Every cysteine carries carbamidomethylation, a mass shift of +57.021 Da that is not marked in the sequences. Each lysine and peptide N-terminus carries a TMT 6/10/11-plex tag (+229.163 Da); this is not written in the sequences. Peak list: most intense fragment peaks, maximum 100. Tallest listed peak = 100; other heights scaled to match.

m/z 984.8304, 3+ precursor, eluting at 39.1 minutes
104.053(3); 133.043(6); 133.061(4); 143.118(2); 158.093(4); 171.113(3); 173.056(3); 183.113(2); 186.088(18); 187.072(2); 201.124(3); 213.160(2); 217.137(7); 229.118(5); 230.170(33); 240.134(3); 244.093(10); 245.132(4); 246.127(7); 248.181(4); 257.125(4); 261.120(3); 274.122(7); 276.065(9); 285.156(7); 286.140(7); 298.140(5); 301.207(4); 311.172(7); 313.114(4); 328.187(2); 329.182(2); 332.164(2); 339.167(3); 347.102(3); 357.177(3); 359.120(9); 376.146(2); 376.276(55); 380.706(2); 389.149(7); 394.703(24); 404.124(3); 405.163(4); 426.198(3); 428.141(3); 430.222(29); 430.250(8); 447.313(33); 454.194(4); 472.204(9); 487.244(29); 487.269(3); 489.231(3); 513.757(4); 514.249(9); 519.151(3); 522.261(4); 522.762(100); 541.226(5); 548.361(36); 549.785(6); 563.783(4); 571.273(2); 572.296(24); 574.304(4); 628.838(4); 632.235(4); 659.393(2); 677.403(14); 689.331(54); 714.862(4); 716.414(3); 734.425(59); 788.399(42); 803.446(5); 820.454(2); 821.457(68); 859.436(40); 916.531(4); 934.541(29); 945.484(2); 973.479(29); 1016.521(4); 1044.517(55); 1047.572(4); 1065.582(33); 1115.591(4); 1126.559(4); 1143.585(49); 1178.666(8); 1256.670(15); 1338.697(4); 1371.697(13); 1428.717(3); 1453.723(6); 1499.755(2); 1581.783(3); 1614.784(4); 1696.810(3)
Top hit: AEGSDVANAVLDGADCIMLSGETAK (0.99)
PTMs: only the fixed ones
Chemical formula: C117[13C]8H208N30[15N]2O45S2
Calculated mass: 2951.4622 Da
Precursor error: +2.4 ppm
Explained intensity: 74%
Backbone bonds with an ion: 24 of 24
Neutral mass: 2951.469 Da
Order not shown by the fragments: none
Matched peaks: 104.053 -> immonium M, 133.043 -> immonium C(cam), 143.118 -> int(VA-CO), 158.093 -> int(AN-CO), 171.113 -> int(VA), 173.056 -> int(DG), 183.113 -> int(LS-H2O), 186.088 -> int(AN), 187.072 -> int(EG), 201.124 -> int(LS), 213.160 -> int(VL), 217.137 -> int(IM-CO), 229.118 -> int(LD), 230.170 -> cleaved tag, 244.093 -> int(DGA), 245.132 -> int(IM), 246.127 -> int(CI-CO), 257.125 -> int(ANA), 274.122 -> int(CI), 276.065 -> int(DC), 285.156 -> int(VAN), 286.140 -> int(DVA), 301.207 -> b1, 328.187 -> int(VLD), 332.164 -> int(MLS), 347.102 -> int(ADC), 357.177 -> int(LDGA), 359.120 -> int(DGAD), 376.276 -> y1, 389.149 -> int(DCI), 404.124 -> int(GADC), 405.163 -> int(CIM), 430.250 -> b2, 447.313 -> y2, 487.269 -> b3, 548.361 -> y3, 574.304 -> b4, 659.393 -> y4-H2O, 677.403 -> y4, 689.331 -> b5, 716.414 -> y5-H2O, 734.425 -> y5, 788.399 -> b6, 803.446 -> y6-H2O, 821.457 -> y6, 859.436 -> b7, 916.531 -> y7-H2O, 934.541 -> y7, 945.484 -> a8, 973.479 -> b8, 1016.521 -> a9, 1044.517 -> b9, 1047.572 -> y8-H2O, 1065.582 -> y8, 1115.591 -> a10, 1126.559 -> b10-NH3, 1143.585 -> b10, 1178.666 -> y9, 1256.670 -> b11, 1338.697 -> y10, 1371.697 -> b12, 1428.717 -> b13, 1453.723 -> y11, 1499.755 -> b14, 1581.783 -> y13, 1614.784 -> b15, 1696.810 -> y14

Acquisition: Derived from Homo sapiens. The enzyme used for digestion was trypsin. The fragmentation method was HCD.